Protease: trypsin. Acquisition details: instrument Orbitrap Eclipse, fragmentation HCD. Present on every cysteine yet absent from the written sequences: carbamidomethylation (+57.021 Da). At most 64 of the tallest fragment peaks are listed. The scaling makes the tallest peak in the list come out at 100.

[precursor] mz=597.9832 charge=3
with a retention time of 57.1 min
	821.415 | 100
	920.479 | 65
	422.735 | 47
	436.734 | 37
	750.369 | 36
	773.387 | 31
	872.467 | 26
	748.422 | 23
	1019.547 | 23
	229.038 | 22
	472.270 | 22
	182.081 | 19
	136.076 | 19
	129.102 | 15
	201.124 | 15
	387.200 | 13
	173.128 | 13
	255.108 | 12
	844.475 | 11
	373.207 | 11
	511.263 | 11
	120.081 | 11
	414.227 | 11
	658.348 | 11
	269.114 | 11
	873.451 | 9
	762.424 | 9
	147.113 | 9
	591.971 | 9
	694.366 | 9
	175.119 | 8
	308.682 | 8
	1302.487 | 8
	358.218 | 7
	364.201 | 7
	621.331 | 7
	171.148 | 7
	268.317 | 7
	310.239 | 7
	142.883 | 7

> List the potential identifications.
1. DRKPFEVVAERPVSY	high, 99%

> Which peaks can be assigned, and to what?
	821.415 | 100 y7+
	920.479 | 65 y8+
	422.735 | 47 ?
	436.734 | 37 b7++
	750.369 | 36 y6+
	773.387 | 31 b6+
	872.467 | 26 b7+
	748.422 | 23 ?
	1019.547 | 23 y9+
	229.038 | 22 ?
	472.270 | 22 ?
	182.081 | 19 y1+
	136.076 | 19 imm(Y)
	129.102 | 15 ?
	201.124 | 15 ?
	387.200 | 13 b6++
	173.128 | 13 ?
	255.108 | 12 b2-NH3+
	844.475 | 11 ?
	373.207 | 11 ?
	511.263 | 11 ?
	120.081 | 11 imm(F)
	414.227 | 11 ?
	658.348 | 11 ?
	269.114 | 11 y2+
	873.451 | 9 ?
	762.424 | 9 b13++
	147.113 | 9 ?
	591.971 | 9 prec-H2O+++
	694.366 | 9 ?
	175.119 | 8 ?
	308.682 | 8 ?
	1302.487 | 8 ?
	358.218 | 7 ?
	364.201 | 7 ?
	621.331 | 7 y5+
	171.148 | 7 ?
	268.317 | 7 ?
	310.239 | 7 ?
	142.883 | 7 ?

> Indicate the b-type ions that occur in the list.
b6, b7 and b13.

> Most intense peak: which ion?
The signal at m/z 821.415 corresponds to y7+, namely the last 7 residues (AERPVSY), charge 1+.

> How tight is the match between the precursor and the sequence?
A theoretical m/z of 597.9845 puts the error at -2.1 ppm.